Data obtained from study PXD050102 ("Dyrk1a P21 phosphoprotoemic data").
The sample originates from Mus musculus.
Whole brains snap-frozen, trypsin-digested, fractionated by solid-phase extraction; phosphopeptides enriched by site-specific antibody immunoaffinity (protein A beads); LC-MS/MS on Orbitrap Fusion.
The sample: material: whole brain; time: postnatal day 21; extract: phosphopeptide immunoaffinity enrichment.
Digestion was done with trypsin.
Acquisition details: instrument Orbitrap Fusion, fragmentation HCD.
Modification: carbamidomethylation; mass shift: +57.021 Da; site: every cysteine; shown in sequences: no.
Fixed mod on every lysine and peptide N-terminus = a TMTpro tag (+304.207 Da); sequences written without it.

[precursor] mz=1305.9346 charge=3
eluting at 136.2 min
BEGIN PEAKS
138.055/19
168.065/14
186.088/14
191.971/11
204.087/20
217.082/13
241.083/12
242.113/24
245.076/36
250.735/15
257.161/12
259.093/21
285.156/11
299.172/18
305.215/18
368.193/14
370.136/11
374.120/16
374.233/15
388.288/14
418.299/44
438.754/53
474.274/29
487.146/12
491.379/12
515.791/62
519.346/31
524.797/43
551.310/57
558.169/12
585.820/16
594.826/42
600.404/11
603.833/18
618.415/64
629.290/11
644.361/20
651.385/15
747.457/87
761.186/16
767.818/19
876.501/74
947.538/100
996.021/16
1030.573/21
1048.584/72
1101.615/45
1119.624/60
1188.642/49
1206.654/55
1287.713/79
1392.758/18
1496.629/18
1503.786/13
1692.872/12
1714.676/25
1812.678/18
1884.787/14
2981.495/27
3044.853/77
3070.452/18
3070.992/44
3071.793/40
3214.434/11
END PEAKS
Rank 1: LTVEEATASVSEGGGLQGISMKDS[Phospho]DEEDEED [highly likely, 85%]; LTVEEATASVSEGGGLQGIS[Phospho]MKDSDEEDEED [less likely, 5%]
Modified residues: phosphorylation on S24
Calculated mass: 3914.7637 Da
Bonds covered: 12 of 30
Cleavage: one end was not made by the enzyme
What each peak is for the leading candidate: y12 1812.678, b1 418.299, b2 519.346, b3 618.415, b4 747.457, b5 876.501, b6 947.538, b7 1048.584, b8 1119.624, b9 1206.654, b11 1392.758, b15 1692.872, y2-H2O 245.076, y3-H2O 374.120, y10-H3PO4 1496.629, y14-H3PO4 1884.787, b3-H2O 600.404, b7-H2O 1030.573, b8-H2O 1101.615, b9-H2O 1188.642, b10-H2O 1287.713, b12-H2O 1503.786, internal-QG 186.088, internal-SE 217.082, internal-EE-H2O 241.083, internal-EE 259.093, internal-GGGL 285.156, internal-GLQ 299.172, internal-SMK 651.385, whole tag 305.215